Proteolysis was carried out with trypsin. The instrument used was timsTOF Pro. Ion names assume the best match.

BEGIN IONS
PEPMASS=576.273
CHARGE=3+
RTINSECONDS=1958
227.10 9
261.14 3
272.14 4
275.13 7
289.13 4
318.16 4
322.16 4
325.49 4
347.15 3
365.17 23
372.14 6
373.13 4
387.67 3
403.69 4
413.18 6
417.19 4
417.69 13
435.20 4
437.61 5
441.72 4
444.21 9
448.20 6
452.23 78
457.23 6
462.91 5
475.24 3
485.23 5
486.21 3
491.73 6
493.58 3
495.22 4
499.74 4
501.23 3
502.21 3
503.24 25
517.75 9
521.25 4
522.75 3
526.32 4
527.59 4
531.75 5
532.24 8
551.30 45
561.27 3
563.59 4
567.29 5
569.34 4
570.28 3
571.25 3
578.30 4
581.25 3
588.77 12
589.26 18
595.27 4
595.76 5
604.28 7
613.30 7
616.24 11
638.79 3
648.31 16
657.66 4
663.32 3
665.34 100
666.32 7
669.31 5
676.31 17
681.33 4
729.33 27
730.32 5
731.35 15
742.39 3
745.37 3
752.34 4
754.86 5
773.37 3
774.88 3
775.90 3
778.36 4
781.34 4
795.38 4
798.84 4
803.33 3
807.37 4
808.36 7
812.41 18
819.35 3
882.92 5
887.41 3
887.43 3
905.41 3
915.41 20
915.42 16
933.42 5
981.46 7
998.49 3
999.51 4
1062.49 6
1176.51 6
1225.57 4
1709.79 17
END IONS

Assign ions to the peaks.
452.23 → y3 +YNR
551.30 → y4 +V
665.34 → y5 +N
812.41 → y6 +F
998.49 → y7 +W
499.74 → y7++
681.33 → y10++ +HPE
807.37 → y12++ +DH
503.24 → b4
729.33 → b6 +PE
365.17 → b6++
915.41 → b7 +W
1062.49 → b8 +F
531.75 → b8++
588.77 → b9++ +N
272.14 → y2-NH3
435.20 → y3-NH3
648.31 → y5-NH3
795.38 → y6-NH3
981.46 → y7-NH3
604.28 → y9-NH3++
798.84 → y12-NH3++
485.23 → b4-H2O
522.75 → b8-H2O++
475.24 → a4
227.10 → int(PE)
275.13 → int(HH)
448.20 → int(WFN)

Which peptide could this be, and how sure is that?
LDHHPEWFNVYNR - secure

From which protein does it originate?
Putative pterin-4-alpha-carbinolamine dehydratase (CCNA_00245, B8GYB5), residues 54 to 66.